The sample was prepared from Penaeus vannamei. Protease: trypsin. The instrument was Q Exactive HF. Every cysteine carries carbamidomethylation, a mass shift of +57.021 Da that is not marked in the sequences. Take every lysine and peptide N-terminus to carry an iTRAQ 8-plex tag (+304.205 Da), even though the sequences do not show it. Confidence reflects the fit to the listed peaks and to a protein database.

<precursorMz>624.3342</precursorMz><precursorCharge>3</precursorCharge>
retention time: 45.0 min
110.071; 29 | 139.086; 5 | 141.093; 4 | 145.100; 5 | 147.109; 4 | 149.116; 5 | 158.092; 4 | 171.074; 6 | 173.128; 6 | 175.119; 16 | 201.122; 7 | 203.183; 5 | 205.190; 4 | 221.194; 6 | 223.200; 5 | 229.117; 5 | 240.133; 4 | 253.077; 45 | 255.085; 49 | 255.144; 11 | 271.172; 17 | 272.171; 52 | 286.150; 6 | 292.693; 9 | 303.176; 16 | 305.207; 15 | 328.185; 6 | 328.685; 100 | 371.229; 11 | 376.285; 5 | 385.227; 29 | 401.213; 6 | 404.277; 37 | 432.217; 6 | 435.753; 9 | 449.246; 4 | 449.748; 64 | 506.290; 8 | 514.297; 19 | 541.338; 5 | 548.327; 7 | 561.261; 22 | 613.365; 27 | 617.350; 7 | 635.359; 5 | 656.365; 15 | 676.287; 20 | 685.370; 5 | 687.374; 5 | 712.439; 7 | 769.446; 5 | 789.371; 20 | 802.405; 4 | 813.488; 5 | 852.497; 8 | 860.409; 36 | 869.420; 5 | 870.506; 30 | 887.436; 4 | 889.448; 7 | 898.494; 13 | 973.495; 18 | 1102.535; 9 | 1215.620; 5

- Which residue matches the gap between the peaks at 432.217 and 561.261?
  The residue mass of glutamate (E) is 129.043, which matches the gap of 129.044.

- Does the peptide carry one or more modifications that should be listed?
  No.

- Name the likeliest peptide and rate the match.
  VHDLEIALDEEQR
Est. probability: 0.99

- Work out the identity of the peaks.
  110.071 immonium H, 158.092 y1-NH3, 175.119 y1, 201.122 internal DL-CO, 229.117 internal DL, 271.172 b2++, 286.150 y2-NH3, 303.176 y2, 328.685 b3++, 376.285 a1, 385.227 b4++, 404.277 b1, 432.217 y3, 449.748 b5++, 506.290 b6++, 541.338 b2, 561.261 y4, 656.365 b3, 676.287 y5, 769.446 b4, 789.371 y6, 860.409 y7, 898.494 b5, 973.495 y8, 1102.535 y9, 1215.620 y10